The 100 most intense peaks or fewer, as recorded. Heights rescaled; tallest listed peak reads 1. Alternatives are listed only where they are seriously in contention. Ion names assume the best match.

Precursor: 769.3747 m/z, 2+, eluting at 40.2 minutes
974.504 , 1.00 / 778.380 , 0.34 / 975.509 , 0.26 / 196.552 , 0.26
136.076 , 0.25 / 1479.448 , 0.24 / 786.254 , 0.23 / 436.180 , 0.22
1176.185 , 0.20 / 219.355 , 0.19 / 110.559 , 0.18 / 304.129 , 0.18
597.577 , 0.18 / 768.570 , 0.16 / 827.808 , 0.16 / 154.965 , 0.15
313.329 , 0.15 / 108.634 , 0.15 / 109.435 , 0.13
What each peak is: 974.504: y9, 778.380: y7, 975.509: y9 iso1, 136.076: imm Y, 436.180: b4, 304.129: b3-H2O
What it could be:
1) YTGNQPVGTMNVTR: 0.60
2) another sequence or form: 0.40

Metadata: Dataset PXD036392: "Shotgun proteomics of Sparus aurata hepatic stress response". Organism of origin: Sparus aurata. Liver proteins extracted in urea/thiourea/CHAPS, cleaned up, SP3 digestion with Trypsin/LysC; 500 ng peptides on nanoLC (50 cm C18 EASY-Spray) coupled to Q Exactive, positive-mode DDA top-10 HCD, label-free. Digestion of the proteins employed trypsin. The experiment used Q Exactive as its mass spectrometer.